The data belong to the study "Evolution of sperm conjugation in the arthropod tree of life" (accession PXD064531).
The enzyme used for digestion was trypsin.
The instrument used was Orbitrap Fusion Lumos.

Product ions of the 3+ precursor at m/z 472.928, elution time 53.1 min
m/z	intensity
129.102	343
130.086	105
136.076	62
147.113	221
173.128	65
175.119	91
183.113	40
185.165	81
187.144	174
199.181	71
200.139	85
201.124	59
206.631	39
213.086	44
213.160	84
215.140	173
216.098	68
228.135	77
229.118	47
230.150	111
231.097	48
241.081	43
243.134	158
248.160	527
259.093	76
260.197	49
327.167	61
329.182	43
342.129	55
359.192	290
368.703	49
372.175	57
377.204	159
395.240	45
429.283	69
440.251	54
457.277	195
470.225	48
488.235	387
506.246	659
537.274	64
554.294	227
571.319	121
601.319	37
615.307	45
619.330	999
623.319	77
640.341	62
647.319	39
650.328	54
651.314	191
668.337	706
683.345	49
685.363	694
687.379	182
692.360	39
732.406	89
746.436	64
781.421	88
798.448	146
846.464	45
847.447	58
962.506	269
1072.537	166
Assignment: KTNINNLIEETK (firm, 99%)
Mods: none; Molecular formula: C60H105N17O22; Calculated mass: 1415.7620 Da; Share of listed intensity explained: 74%; Bond coverage: 9 of 11; Neutral mass: 1415.762 Da; Order not shown by the fragments: K1-T2, N3-I4
Marked peaks:
129.10 → y1-18
130.09 → y1-17
147.11 → y1
200.14 → int(NI-28)
213.09 → int(ET-18)
215.14 → int(IE-28)
216.10 → int(TN)
228.14 → int(NI)
230.15 → b2
231.10 → int(ET)
241.08 → int(EE-18)
243.13 → int(IE)
248.16 → y2
259.09 → int(EE)
327.17 → b3-17
329.18 → int(TNI)
359.19 → y3-18
372.18 → int(IEE)
377.20 → y3
429.28 → a4
440.25 → b4-17
457.28 → b4
488.24 → y4-18
506.25 → y4
554.29 → b5-17
571.32 → b5
601.32 → y5-18
619.33 → y5
668.34 → b6-17
685.36 → b6
781.42 → b7-17
798.45 → b7
846.46 → y7